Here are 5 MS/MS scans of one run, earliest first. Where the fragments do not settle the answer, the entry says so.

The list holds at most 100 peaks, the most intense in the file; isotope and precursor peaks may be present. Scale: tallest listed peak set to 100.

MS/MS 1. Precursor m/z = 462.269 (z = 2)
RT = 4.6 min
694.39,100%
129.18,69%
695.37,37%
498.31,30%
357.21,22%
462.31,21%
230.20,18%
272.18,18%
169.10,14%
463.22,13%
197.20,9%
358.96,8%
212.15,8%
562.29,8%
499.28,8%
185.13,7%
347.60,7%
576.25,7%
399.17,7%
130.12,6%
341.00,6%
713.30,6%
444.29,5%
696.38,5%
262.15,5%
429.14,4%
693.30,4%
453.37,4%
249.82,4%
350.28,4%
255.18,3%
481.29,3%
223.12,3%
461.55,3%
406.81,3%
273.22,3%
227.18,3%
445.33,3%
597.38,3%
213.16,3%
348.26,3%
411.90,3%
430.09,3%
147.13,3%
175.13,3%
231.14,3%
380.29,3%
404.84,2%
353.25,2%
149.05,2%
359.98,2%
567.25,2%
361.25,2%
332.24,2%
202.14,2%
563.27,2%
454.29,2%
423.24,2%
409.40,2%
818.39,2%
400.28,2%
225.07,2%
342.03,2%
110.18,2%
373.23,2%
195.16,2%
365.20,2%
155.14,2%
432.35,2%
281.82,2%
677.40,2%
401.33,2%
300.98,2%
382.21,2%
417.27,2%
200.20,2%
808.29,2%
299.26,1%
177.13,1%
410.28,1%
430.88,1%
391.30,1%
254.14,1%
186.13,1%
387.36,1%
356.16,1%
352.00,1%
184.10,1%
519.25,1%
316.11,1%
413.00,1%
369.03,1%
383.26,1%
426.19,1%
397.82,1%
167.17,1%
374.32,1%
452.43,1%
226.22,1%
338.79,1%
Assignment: TKPVPEPR
Confidence in the match: 0.99
Modifications: none
Bond coverage: 5 of 7
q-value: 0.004
Termini: one end was not made by the enzyme
Interpreted peaks: 694.39 y6, 695.37 y6 13C, 498.31 y4, 230.20 b2, 272.18 y2, 212.15 b2-H2O, 499.28 y4 13C, 255.18 y2-NH3, 481.29 y4-NH3, 597.38 y5, 175.13 y1, 202.14 a2

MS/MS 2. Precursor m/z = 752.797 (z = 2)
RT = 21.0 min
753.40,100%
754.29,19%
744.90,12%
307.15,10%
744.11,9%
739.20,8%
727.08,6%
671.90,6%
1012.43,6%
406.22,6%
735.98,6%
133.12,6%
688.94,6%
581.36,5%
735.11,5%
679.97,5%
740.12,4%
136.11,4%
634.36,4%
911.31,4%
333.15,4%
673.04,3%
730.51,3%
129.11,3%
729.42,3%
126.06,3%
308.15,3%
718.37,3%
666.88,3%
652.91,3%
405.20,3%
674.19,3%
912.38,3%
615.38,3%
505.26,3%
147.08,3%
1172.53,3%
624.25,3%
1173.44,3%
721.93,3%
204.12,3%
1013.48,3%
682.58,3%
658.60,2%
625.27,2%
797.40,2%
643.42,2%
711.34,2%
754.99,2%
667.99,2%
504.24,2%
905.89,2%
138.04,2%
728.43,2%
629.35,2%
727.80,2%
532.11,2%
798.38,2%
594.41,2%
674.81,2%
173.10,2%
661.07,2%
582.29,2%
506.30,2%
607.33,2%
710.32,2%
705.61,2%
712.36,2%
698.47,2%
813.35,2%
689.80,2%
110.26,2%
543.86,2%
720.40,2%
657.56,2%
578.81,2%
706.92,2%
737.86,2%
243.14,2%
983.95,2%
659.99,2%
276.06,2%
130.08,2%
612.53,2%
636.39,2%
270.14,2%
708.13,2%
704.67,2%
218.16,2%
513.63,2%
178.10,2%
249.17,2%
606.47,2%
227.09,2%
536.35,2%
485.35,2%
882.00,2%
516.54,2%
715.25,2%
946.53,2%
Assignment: GDC[+57.0215]C[+57.0215]TNYQ[+0.9840]VVC[+57.0215]K
Confidence in the match: 0.95
Modifications: carbamidomethylation on C3, carbamidomethylation on C4, deamidation on Q8 and carbamidomethylation on C11
Bond coverage: 10 of 11
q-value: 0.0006
Interpreted peaks: 307.15 y2, 744.11 precursor-H2O++, 1012.43 y8, 406.22 y3, 136.11 imm(Y), 634.36 y5, 911.31 y7, 333.15 b3, 129.11 y1-H2O, 666.88 y10++, 505.26 y4, 147.08 y1, 1172.53 y9, 1013.48 y8 13C, 797.40 y6, 173.10 b2

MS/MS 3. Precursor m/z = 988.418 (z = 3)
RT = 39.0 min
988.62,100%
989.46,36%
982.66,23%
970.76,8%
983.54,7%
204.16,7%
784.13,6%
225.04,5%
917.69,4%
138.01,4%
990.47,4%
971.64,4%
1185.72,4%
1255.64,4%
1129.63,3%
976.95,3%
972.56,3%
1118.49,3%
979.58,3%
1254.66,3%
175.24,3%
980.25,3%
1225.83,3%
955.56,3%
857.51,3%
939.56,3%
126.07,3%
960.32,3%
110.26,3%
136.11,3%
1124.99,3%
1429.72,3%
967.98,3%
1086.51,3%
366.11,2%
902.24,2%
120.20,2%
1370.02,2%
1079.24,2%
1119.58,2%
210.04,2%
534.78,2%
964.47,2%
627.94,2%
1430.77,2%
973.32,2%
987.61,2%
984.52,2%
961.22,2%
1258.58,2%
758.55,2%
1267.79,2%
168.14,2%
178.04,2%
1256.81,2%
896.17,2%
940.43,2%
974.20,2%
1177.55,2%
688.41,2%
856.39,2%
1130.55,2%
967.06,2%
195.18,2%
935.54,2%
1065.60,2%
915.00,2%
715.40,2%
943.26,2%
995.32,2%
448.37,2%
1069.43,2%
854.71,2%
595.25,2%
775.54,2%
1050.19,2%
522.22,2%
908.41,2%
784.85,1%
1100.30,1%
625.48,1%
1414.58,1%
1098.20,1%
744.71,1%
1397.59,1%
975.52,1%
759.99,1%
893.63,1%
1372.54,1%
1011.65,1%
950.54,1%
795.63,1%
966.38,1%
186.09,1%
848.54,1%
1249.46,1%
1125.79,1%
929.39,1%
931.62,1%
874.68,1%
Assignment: HSC[+57.0215]QSDGNSIYFHGNEGSEFNFATTR with an M+1 precursor
Confidence in the match: 0.45
Other possibilities: HSC[+57.0215]QSDGNSIYFHGN[+0.9840]EGSEFNFATTR (0.15); HSC[+57.0215]QSDGN[+0.9840]SIYFHGNEGSEFNFATTR (0.05)
Interpreted peaks (best match): 784.13 y14++, 917.69 b16++, 1129.63 y10, 1118.49 b20-H2O++, 175.24 y1, 1225.83 y22++, 857.51 y15++, 110.26 imm(H), 136.11 imm(Y), 1124.99 y20++, 1429.72 y13, 1086.51 b10, 120.20 imm(F), 1370.02 y24++, 1430.77 y13 13C, 1258.58 y11, 758.55 b13-H2O++, 856.39 y7, 1130.55 y10 13C, 448.37 y4, 1069.43 b10-NH3, 595.25 y5, 1372.54 y12, 848.54 y15-H2O++

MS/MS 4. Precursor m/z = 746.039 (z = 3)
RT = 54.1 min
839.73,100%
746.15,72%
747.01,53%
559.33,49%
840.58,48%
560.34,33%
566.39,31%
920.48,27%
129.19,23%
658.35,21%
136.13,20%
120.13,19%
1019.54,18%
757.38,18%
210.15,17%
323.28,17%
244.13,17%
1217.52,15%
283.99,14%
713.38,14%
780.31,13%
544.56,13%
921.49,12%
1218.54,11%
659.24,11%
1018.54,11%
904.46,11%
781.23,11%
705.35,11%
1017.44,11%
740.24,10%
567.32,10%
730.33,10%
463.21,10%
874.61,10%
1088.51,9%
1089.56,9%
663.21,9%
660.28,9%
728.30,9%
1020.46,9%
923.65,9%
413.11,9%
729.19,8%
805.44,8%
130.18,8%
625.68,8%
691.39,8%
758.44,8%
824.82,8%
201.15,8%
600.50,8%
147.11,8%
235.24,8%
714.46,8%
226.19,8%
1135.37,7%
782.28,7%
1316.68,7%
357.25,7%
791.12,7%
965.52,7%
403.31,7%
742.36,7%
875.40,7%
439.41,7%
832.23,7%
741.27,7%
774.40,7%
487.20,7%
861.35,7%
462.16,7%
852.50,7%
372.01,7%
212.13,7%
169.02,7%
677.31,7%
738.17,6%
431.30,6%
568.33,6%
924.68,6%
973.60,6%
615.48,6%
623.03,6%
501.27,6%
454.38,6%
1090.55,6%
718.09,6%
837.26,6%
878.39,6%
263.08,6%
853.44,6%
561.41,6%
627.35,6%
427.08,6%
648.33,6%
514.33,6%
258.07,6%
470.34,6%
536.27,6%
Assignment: KLGQSLDC[+57.0215]N[+0.9840]AEVYVVPWEK
Confidence in the match: 0.98
Modifications: carbamidomethylation on C8 and deamidation on N9
Bond coverage: 12 of 18
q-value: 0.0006
Interpreted peaks: 839.73 b15++, 559.33 y4, 920.48 y7, 129.19 y1-H2O, 658.35 y5, 136.13 imm(Y), 1019.54 y8, 757.38 y6, 1217.52 b11, 921.49 y7 13C, 1218.54 b11 13C, 659.24 y5 13C, 1017.44 b9, 1088.51 b10, 1020.46 y8 13C, 805.44 y13++, 758.44 y6 13C, 147.11 y1, 742.36 b7, 462.16 y3, 627.35 b6, 514.33 b5

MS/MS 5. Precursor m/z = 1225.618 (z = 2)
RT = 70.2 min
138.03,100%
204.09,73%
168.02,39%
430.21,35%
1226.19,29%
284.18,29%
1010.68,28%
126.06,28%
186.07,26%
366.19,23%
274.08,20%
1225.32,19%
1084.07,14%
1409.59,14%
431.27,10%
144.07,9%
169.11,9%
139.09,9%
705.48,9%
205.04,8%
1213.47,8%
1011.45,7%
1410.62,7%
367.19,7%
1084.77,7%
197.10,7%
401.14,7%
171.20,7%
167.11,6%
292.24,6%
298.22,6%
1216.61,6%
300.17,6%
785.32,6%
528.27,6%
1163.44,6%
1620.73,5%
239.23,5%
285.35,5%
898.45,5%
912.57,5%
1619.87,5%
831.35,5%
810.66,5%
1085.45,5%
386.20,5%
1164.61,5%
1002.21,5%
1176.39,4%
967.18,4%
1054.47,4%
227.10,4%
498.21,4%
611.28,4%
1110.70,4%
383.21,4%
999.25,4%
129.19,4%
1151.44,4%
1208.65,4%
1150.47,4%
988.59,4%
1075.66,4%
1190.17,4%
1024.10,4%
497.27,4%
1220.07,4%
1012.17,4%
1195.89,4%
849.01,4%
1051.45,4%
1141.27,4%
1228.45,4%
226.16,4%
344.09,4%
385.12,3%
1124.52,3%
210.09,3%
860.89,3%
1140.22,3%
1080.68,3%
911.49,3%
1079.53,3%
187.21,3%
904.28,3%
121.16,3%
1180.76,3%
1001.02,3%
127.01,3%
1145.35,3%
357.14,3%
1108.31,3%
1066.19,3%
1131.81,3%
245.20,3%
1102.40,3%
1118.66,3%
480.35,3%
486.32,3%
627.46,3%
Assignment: GLLFPVCTPLPVEGELCHDPASR
Confidence in the match: 0.99
Modifications: none
Bond coverage: 12 of 22
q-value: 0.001
Interpreted peaks: 430.21 y4, 284.18 b3, 1010.68 y19++, 1084.07 y20++, 1409.59 y13, 431.27 b4, 705.48 y13++, 1213.47 y11, 1410.62 y13 13C, 171.20 b2, 1216.61 precursor-H2O++, 785.32 y7, 528.27 b5, 1620.73 y15 13C, 898.45 y8, 1619.87 y15, 831.35 b8, 860.89 y16++, 627.46 b6

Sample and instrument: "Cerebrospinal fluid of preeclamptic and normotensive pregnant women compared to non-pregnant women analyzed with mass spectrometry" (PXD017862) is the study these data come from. Species of origin: Homo sapiens. CSF (1 mL) taken before anesthetic administration, centrifuged within one hour, stored at -80 °C; label-free LC-MS/MS on an Orbitrap Fusion Lumos. Sample conditions: material: cerebrospinal fluid; clinical group: non-pregnant. Proteolytic enzyme: trypsin. Fragmentation by HCD; spectra measured on Orbitrap Fusion Lumos. Fragments were measured at unit resolution, so match them within 0.5 m/z.